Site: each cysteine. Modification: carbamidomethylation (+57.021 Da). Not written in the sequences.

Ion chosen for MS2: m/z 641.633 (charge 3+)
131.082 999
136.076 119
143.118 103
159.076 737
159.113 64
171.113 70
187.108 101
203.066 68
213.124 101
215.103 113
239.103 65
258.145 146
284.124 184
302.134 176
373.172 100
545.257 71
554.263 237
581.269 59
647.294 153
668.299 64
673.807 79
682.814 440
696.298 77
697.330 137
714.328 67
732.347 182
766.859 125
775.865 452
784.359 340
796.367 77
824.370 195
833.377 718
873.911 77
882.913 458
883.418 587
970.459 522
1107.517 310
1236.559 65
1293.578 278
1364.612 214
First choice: SAVDSVAGEHSVSGRSSAYG
Confidence: secure
Modifications: none
Chemical formula: C78H123N25O32
Monoisotopic mass: 1921.8766 Da
Bonds covered: 12 of 19
Marked peaks:
131.082	a2
136.076	imm(Y)
143.118	internal AV-CO
159.076	b2
159.113	internal SV-CO
171.113	internal AV
187.108	internal SV
203.066	internal DS
215.103	internal VD
239.103	y2
258.145	b3
284.124	internal VDS-H2O
302.134	internal VDS
373.172	b4
545.257	y11-H2O^2+
554.263	y11^2+
647.294	y13^2+
673.807	y14-H2O^2+
682.814	y14^2+
697.330	y7
732.347	y15^2+
766.859	y16-H2O^2+
775.865	y16^2+
784.359	y8
824.370	y17-H2O^2+
833.377	y17^2+
873.911	y18-H2O^2+
882.913	y18^2+
883.418	y18^2+ isotope
970.459	y10
1107.517	y11
1236.559	y12
1293.578	y13
1364.612	y14

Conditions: The proteins had been digested by Asp-N. Peptides were fragmented with HCD and the spectra were recorded on Orbitrap Exploris 480.